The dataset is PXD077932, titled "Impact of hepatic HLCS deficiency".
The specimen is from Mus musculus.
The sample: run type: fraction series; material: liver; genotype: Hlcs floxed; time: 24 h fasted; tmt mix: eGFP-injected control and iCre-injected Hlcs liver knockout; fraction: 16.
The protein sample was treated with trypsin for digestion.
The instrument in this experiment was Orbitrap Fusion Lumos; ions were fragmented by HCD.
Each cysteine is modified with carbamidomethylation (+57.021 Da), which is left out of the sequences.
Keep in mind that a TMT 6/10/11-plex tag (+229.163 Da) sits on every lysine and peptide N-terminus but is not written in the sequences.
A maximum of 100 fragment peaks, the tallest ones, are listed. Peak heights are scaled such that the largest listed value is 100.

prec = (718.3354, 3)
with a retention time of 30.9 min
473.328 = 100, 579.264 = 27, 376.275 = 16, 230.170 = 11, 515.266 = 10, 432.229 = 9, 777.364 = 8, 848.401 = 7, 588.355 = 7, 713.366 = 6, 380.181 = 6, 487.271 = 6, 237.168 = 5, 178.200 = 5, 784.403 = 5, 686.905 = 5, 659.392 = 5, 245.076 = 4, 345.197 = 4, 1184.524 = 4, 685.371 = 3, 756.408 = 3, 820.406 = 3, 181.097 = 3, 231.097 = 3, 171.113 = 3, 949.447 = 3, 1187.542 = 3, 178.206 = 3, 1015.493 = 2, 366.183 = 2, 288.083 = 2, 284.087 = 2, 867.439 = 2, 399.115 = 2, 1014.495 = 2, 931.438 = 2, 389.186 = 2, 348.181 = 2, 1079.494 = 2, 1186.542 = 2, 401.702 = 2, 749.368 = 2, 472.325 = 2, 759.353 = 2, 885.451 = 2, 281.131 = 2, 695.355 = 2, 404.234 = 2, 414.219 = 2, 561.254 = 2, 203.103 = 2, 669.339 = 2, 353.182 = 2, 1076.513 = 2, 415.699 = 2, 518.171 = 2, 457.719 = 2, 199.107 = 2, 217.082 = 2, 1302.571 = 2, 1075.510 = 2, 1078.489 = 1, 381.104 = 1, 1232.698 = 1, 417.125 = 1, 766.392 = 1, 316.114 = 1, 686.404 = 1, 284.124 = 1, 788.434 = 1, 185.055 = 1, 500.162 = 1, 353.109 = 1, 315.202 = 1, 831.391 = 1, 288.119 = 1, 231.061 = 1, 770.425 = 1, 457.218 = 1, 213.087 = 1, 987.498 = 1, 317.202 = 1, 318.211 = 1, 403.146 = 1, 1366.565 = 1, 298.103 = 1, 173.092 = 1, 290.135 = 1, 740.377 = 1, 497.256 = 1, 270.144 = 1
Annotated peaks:
376.275: y1
473.328: y2
237.168: y2²⁺
588.355: y3
659.392: y4
788.434: y5
1075.510: y8
345.197: b1
432.229: b2
579.264: b3
777.364: b5
848.401: b6
949.447: b7
1078.489: b8
770.425: y5-H2O
885.451: y6-H2O
1186.542: y9-H2O
414.219: b2-H2O
515.266: b3-CH4SO
561.254: b3-H2O
713.366: b5-CH4SO
759.353: b5-H2O
784.403: b6-CH4SO
931.438: b7-H2O
1014.495: b8-CH4SO
317.202: a1
404.234: a2
749.368: a5
820.406: a6
171.113: internal PT-CO
173.092: internal TA
181.097: internal PT-H2O
199.107: internal PT
203.103: internal TE-CO
213.087: internal DP
217.082: internal DE-CO
231.061: internal DD
231.097: internal TE
245.076: internal DE
270.144: internal PTA
284.124: internal ADP
288.083: internal GDD
288.119: internal TEG
298.103: internal DEA-H2O
316.114: internal DEA
403.146: internal TEGD
417.125: internal EGDD
230.170: whole tag
1015.493: b8-CH4SO iso1
1076.513: y8 iso1
1187.542: y9-H2O iso1
ID: DSM[Oxidation]PTATEGDDEADPK 99%
Mods: oxidation on M3
Observed mass: 2151.984 Da